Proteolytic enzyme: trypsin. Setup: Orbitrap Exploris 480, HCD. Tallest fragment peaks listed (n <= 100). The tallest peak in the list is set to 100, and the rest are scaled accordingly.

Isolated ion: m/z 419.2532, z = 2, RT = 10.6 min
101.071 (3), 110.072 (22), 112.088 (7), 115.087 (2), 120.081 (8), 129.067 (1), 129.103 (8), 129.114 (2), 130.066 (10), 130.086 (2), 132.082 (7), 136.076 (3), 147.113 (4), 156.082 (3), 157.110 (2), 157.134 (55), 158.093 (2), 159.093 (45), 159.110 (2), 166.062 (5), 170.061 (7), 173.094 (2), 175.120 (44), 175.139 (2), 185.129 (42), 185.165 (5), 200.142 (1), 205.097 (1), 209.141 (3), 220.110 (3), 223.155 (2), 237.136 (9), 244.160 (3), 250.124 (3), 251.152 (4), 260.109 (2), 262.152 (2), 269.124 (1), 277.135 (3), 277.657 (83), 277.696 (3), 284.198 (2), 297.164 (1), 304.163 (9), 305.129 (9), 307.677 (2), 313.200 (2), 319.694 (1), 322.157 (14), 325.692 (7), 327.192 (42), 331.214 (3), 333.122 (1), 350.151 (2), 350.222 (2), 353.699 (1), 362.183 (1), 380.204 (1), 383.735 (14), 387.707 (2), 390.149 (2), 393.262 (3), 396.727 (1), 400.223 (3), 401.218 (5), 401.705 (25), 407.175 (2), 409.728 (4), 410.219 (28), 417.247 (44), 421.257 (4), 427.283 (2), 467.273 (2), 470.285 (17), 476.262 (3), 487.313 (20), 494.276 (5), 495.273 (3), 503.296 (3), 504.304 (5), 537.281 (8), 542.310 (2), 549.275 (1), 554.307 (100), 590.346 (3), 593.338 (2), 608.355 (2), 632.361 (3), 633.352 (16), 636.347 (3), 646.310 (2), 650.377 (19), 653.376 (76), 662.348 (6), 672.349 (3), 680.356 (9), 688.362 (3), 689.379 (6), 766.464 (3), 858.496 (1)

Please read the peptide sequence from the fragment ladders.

In neutral form, the 2+ precursor at m/z 419.2532 has a mass of 836.492 Da.

The y-ion series, read from the C-terminus, with a start of 19.018 (water plus a proton):
y1 175.120: +156.102 = R
y2 304.163: +129.043 = E
y3 417.247: +113.084 = L/I
y4 554.307: +137.060 = H
y5 653.376: +99.069 = V
y6 766.464: +113.088 = L/I
From the end of the y ladder to the whole peptide (MH+): 71.04 = A

From a start of one proton (1.007), the b ions read from the N-terminal end:
b2 185.129: +184.122 = perhaps A + L/I (order unknown)
b3 284.198: +99.069 = V
b4 421.257: +137.059 = H
What is left from the last b ion to MH+ less water: 398.23 = an unread stretch

The peptide matched here is ALVHLER; its mass is calculated as 836.487 Da. Caveat: nothing in these steps tells L from I.

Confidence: near certain
Interpreted peaks: 110.07 is immonium H, 112.09 is immonium R-NH3, 129.11 is immonium R, 157.11 is y1-H2O, 157.13 is a2, 158.09 is y1-NH3, 175.12 is y1, 185.13 is b2, 209.14 is internal VH-CO, 223.16 is internal HL-CO, 237.14 is internal VH, 251.15 is internal HL, 277.66 is y4++, 284.20 is b3, 304.16 is y2, 327.19 is y5++, 350.22 is internal LVH, 383.74 is y6++, 393.26 is a4, 400.22 is y3-NH3, 417.25 is y3, 421.26 is b4, 537.28 is y4-NH3, 554.31 is y4, 636.35 is y5-NH3, 653.38 is y5, 766.46 is y6